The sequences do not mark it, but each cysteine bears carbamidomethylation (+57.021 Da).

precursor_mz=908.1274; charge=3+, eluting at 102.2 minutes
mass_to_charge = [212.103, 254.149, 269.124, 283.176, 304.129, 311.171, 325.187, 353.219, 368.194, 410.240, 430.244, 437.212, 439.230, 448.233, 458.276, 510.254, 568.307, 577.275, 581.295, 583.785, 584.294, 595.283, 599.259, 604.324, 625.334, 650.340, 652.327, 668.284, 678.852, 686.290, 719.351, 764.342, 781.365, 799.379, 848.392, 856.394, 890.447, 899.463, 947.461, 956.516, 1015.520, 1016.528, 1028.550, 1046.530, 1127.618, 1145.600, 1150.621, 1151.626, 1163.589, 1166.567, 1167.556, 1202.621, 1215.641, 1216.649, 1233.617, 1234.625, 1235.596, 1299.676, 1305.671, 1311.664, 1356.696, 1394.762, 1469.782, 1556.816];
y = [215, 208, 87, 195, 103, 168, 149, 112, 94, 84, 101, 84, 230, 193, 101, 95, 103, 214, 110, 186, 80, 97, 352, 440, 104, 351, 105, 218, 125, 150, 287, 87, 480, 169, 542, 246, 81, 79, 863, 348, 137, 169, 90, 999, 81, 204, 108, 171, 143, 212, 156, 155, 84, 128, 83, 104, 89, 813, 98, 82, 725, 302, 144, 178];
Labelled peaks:
m/z 448.233: y3
m/z 604.324: y5
m/z 719.351: y6
m/z 848.392: y7
m/z 947.461: y8
m/z 1046.530: y9
m/z 1145.600: y10
m/z 1202.621: y11
m/z 1299.676: y12
m/z 650.340: y12^2
m/z 1356.696: y13
m/z 678.852: y13^2
m/z 1469.782: y14
m/z 1556.816: y15
m/z 325.187: b3
m/z 439.230: b4
m/z 599.259: b5
m/z 686.290: b6
m/z 799.379: b7
m/z 856.394: b8
m/z 1166.567: b11
m/z 668.284: b6-H2O
m/z 781.365: b7-H2O
m/z 212.103: internal-PN
m/z 254.149: internal-PGV
m/z 269.124: internal-GPN
m/z 311.171: internal-PNV
m/z 353.219: internal-PGVV
m/z 368.194: internal-GPNV
m/z 568.307: internal-PNVSLG
Assignment: (+26.02)-IGQNCSIGPNVSLGPGVVVEDGVCIR
Match probability: 90%
Error: +0.9 ppm; Backbone bonds with an ion: 18 of 25; Source protein: Mannose-1-phosphate guanylyltransferase catalytic subunit beta (Gmppb, Q8BTZ7); Position in protein: 262-287; Species: Mus musculus; Residues the ladder does not order: I1-Q3, P9-V11, G22-V23, C24-R26

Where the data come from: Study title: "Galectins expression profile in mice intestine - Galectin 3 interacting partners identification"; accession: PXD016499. The sample comes from Mus musculus. The sample: strain: C57BL/6; material: jejunum enterocytes. Digestion of the proteins employed trypsin. Dissociation method: HCD.